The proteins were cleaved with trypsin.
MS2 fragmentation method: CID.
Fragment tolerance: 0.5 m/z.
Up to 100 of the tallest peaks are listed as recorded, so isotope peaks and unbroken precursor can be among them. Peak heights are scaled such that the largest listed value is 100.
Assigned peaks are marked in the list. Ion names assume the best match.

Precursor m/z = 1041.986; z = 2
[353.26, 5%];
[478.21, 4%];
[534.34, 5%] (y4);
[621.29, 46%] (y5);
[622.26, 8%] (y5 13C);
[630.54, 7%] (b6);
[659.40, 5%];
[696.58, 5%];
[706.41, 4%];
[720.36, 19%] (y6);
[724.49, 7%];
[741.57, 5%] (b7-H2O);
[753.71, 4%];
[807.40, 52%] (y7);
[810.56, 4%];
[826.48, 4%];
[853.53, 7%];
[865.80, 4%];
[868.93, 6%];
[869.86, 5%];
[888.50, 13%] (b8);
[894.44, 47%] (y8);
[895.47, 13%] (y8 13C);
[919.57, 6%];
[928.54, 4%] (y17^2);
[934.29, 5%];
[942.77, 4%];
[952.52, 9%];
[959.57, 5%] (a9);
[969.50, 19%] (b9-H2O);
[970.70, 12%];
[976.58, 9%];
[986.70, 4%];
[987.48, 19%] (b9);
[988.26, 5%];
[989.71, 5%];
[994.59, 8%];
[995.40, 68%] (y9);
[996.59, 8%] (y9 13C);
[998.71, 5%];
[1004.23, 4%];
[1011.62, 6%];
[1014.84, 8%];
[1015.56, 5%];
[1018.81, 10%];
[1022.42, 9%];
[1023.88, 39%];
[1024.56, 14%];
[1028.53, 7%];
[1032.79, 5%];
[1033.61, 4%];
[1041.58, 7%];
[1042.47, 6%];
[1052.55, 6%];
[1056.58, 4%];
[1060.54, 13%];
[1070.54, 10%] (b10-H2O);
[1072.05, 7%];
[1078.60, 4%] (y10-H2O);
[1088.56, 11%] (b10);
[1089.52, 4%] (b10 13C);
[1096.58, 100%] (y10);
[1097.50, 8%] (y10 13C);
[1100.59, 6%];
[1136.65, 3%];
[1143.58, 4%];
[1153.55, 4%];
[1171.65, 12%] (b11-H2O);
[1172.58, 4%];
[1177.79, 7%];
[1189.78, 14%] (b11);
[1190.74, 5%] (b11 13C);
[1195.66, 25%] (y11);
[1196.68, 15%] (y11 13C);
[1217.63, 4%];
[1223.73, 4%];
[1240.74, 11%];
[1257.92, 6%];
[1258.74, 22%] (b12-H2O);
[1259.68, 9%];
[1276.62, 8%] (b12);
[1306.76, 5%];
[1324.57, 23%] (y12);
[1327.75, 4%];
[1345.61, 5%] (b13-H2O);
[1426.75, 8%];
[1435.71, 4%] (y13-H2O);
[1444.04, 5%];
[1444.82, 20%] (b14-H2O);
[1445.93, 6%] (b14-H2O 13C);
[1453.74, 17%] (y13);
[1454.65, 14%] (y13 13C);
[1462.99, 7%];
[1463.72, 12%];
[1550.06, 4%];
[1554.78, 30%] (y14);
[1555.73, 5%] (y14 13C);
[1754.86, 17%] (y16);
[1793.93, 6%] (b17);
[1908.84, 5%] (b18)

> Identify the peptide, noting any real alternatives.
NLTSLTEEVTTSSVSEDDR, probability 99%

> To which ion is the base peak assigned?
Peak at m/z 1096.58, assigned y10: the last 10 residues (TTSSVSEDDR), charge 1+.

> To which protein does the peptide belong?
YidC/Oxa1 family membrane protein insertase (SAMN02745229_03285, A0A1M6C5X2, Butyrivibrio fibrisolvens), residues 394 to 412.

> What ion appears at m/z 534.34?
The ion y4 gives the peak at m/z 534.34; it corresponds to the last 4 residues (EDDR), charge 1+.